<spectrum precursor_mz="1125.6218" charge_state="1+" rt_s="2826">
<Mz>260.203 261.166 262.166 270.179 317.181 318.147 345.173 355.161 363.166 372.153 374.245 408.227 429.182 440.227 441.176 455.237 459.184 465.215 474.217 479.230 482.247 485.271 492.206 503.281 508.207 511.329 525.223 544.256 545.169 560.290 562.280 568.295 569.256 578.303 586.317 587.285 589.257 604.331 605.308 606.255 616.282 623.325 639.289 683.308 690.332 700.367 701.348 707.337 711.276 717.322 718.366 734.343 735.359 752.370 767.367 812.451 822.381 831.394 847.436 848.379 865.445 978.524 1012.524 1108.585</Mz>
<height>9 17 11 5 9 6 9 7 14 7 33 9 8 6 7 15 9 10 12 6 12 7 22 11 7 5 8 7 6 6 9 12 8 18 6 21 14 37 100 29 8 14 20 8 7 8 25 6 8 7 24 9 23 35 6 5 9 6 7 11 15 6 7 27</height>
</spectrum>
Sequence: FLFNTENKL 90%
Monoisotopic mass: 1124.5866 Da | Error: +24.8 ppm | Backbone bonds with an ion: 7 of 8 | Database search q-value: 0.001 | From protein: Isopentenyl-diphosphate Delta-isomerase 1 (IDI1, Q13907) | Location: 57-65 | Precursor neutral mass: 1124.615 Da | Stretches of unproven order: K8-L9
Ion assignments: b5-H2O at 605.31; y5 at 604.33; b6 at 752.37; y3 at 374.25; prec-NH3 at 1108.59; y6-NH3 at 701.35; y6 at 718.37; b6-NH3 at 735.36; internal-FNTE at 492.21; y5-NH3 at 587.29; b2 at 261.17; y7 at 865.45; b5 at 623.33; internal-FNT at 363.17; y4 at 503.28; b7-H2O at 848.38; b6-H2O at 734.34; b3 at 408.23; internal-NTEN at 459.18; y2 at 260.20; y6-H2O at 700.37; y7-H2O at 847.44; y4-H2O at 485.27; y5-H2O at 586.32; y8 at 978.52

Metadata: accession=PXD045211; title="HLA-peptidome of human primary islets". The sample derives from Homo sapiens. Recorded for this sample: material: pancreatic islets; clinical group: non-diabetic donor; treatment: none (untreated); extract: HLA class I-bound peptides (W6/32 immunoprecipitation). The peptides were measured without protease digestion. Acquisition was done on timsTOF SCP.